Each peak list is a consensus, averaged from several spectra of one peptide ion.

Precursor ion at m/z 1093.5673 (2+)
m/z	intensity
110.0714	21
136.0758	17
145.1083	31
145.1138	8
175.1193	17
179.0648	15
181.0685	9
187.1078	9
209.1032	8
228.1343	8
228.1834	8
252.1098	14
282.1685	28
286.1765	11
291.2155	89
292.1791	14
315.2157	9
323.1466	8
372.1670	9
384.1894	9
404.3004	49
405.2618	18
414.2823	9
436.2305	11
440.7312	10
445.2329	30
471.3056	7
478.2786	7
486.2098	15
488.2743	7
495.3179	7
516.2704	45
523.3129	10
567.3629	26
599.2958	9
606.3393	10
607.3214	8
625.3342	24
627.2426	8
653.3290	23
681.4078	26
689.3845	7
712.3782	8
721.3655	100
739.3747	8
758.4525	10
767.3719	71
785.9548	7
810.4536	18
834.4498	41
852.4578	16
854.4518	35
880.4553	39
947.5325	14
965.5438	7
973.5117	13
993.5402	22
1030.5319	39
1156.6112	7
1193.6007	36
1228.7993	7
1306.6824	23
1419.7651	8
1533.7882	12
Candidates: {"[+144.1021]-HYAHNIIYGYENYLK[+144.1021]": 0.99}
PTMs: an iTRAQ 4-plex tag on the N-terminus and an iTRAQ 4-plex tag on K15
Molecular formula: C98[13C]6H148N24[15N]2O26
Theoretical neutral mass: 2185.1200 Da
Cleavages seen: 14 of 14
Protein match: Falcilysin (FLN, Q76NL8)
Residues: 883-897
Order not shown by the fragments: none
Peaks accounted for:
- imm. H, 110.0714
- imm. Y, 136.0758
- whole tag, 145.1083
- AH internal, 209.1032
- NI internal, 228.1343
- HN internal, 252.1098
- b1, 282.1685
- y1, 291.2155
- AHN internal, 323.1466
- YAH internal, 372.1670
- y2, 404.3004
- AHNI internal, 436.2305
- b2, 445.2329
- HNII internal, 478.2786
- YAHN internal, 486.2098
- a3, 488.2743
- b3, 516.2704
- y3, 567.3629
- b9^2+, 607.3214
- a4, 625.3342
- b4, 653.3290
- y4, 681.4078
- a5, 739.3747
- b5, 767.3719
- y5, 810.4536
- a6, 852.4578
- b6, 880.4553
- a7, 965.5438
- y6, 973.5117
- b7, 993.5402
- y7, 1030.5319
- b8, 1156.6112
- y8, 1193.6007
- y9, 1306.6824
- y10, 1419.7651

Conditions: organism=Plasmodium falciparum. Frag. method: HCD.